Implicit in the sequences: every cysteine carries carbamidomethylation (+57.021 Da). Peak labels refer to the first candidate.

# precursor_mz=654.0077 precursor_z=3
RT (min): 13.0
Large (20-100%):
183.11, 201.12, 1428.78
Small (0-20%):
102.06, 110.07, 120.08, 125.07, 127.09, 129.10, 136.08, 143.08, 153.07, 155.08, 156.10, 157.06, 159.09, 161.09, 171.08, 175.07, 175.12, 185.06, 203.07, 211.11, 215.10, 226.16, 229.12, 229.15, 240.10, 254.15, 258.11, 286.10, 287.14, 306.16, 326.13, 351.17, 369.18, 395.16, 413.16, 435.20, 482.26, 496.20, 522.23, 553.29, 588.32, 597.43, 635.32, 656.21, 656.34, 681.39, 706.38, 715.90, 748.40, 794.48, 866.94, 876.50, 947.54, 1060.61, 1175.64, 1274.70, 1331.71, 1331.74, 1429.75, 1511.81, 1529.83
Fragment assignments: 175.12 y1 +R, 306.16 y2 +M, 435.20 y3 +E, 522.23 y4 +S, 635.32 y5 +L, 748.40 y6 +I, 876.50 y7 +K, 947.54 y8 +A, 1060.61 y9 +L, 1175.64 y10 +D, 588.32 y10^2+, 1274.70 y11 +V, 1331.74 y12 +G, 1428.78 y13 +P, 1529.83 y14 +T, 229.12 b2 +EV, 706.38 y13-NH3^2+, 1511.81 y14-H2O, 211.11 b2-H2O, 326.13 b3-H2O, 413.16 b4-H2O, 102.06 a1, 201.12 a2, 127.09 int. PG-CO, 155.08 int. PG, 175.07 int. DS-CO, 185.06 int. DS-H2O, 203.07 int. DS, 215.10 int. VD, 254.15 int. PGV, 369.18 int. PGVD, 482.26 int. PGVDL
Best match: EVDSTPGVDLAKILSEMR (prob. 99%)
Formula: C83H142N22O30S
Bonds covered: 15 of 17
From protein: Keratin, type I cytoskeletal 19 (Krt19, P19001)
Residues: 239-256
Taxon: Mus musculus
Stretches of unproven order: E1-V2, D3-S4

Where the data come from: Sampled organism(s): Mus musculus. Conditions of this sample: extract: 80% acetonitrile supernatant, HLB solid phase extraction, reduced and alkylated peptides. The peptides were not produced by a protease digestion step. The measurements were made on Q Exactive.